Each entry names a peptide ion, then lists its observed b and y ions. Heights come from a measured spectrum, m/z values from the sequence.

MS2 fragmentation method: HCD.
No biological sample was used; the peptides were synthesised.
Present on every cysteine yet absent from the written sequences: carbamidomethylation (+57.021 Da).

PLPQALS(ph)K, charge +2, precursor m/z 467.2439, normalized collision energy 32
147.113	100	y1
211.144	999	b2
313.649	30	y5 2+
314.111	40	y2
498.232	30	y4
723.344	330	y6

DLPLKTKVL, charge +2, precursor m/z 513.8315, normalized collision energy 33
132.102	70	y1
229.118	100	b2
231.170	60	y2
326.171	30	b3
351.250	10	y6 2+
359.265	30	y3
399.776	999	y7 2+
448.284	30	b8 2+
456.318	50	y8 2+
460.313	60	y4
588.408	160	y5
701.492	90	y6
796.493	30	b7
798.545	250	y7

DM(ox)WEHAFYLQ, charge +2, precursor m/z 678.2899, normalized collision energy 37
147.076	999	y1
260.160	230	y2
263.070	130	b2
358.129	30	b5 2+
393.647	30	b6 2+
449.149	70	b3
578.192	70	b4
715.250	240	b5
786.288	430	b6
933.356	390	b7
1096.419	130	b8

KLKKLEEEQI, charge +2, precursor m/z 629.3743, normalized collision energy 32
132.102	165	y1
242.186	176	b2
260.160	212	y2
370.281	247	b3
498.376	153	b4
499.798	458	b8 2+
563.827	999	b9 2+
611.460	212	b5
740.503	247	b6
869.545	282	b7
888.467	212	y7
998.588	928	b8
1016.562	493	y8
1126.647	223	b9
1129.646	153	y9

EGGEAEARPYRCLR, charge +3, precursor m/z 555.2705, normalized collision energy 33
175.119	360	y1
187.071	699	b2
244.093	200	b3
288.203	60	y2
302.671	60	y4 2+
373.135	60	b4
384.203	20	y5 2+
432.729	599	y6 2+
444.173	40	b5
448.234	140	y3
510.780	40	y7 2+
546.298	819	y8 2+
608.789	100	b11 2+
610.819	300	y9 2+
646.338	679	y10 2+
688.804	100	b12 2+
710.859	200	y11 2+
739.370	599	y12 2+
745.346	260	b13 2+
767.881	999	y13 2+
800.353	60	b8
864.451	40	y6

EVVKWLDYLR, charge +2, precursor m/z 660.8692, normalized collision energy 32
175.119	120	y1
229.118	420	b2
288.203	30	y2
328.187	70	b3
451.266	300	y3
456.282	20	b4
497.279	260	y7 2+
546.814	150	y8 2+
566.293	180	y4
596.348	60	y9 2+
642.361	70	b5
679.377	440	y5
755.445	20	b6
865.457	999	y6
870.472	40	b7
993.552	390	y7
1092.620	180	y8

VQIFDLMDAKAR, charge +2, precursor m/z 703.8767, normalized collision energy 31
175.119	60	y1
228.134	999	b2
246.156	40	y2
341.218	190	b3
374.251	30	y3
402.723	30	y7 2+
445.288	210	y4
460.237	30	y8 2+
533.771	80	y9 2+
560.315	140	y5
590.313	140	y10 2+
603.314	30	b5
654.342	40	y11 2+
691.356	250	y6
804.440	310	y7
919.467	450	y8
1066.535	809	y9
1161.597	10	b10
1179.619	699	y10

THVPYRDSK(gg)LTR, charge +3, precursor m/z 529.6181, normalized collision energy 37
175.119	100	y1
239.114	480	b2
276.167	10	y2
338.182	130	b3
389.251	10	y3
417.227	20	y6 2+
435.235	10	b4
576.810	30	y8 2+
625.336	999	y9 2+
674.870	559	y10 2+
718.421	60	y5
743.400	20	y11 2+
833.448	50	y6

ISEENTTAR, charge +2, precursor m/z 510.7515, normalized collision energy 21
175.119	70	y1
201.123	809	b2
246.156	100	y2
330.166	90	b3
347.204	200	y3
410.693	140	y7 2+
448.251	310	y4
454.209	270	y8 2+
459.209	190	b4
562.294	350	y5
691.337	340	y6
820.380	729	y7
907.412	999	y8

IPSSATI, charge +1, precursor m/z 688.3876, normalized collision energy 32
211.144	320	b2
233.150	180	y2
298.176	210	b3
304.187	20	y3
385.208	200	b4
391.219	40	y4
456.245	390	b5
478.251	40	y5
557.293	579	b6
575.304	999	y6